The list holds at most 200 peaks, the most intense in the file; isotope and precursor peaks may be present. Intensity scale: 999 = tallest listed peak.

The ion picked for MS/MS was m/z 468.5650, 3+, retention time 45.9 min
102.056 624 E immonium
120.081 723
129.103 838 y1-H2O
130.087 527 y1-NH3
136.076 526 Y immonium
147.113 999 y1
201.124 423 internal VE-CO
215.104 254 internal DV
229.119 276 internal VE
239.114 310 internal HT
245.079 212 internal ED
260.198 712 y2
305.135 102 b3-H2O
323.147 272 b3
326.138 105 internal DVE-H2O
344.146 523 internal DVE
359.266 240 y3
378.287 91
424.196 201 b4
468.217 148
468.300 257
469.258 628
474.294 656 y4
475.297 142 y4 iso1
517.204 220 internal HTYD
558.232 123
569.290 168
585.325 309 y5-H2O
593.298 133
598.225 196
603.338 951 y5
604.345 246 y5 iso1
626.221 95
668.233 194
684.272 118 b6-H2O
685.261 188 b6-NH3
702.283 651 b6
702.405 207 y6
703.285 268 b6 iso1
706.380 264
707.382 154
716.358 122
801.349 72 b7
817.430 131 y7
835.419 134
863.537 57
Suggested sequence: NAHTYDVEDVLK
Confidence: confident
Mods: none
Chemical formula: C61H94N16O22
Calculated mass: 1402.6729 Da
Cleavages seen: 9 of 11
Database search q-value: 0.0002
Protein: P-type Ca(2+) transporter (PF3D7_0106300, Q76NN8)
Protein's organism: Plasmodium falciparum
Observed mass: 1402.673 Da
Stretches of unproven order: N1-H3

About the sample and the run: The sample under study is from Plasmodium falciparum 3D7. Protease used: trypsin. MS/MS on Q Exactive HF-X, fragmentation by HCD.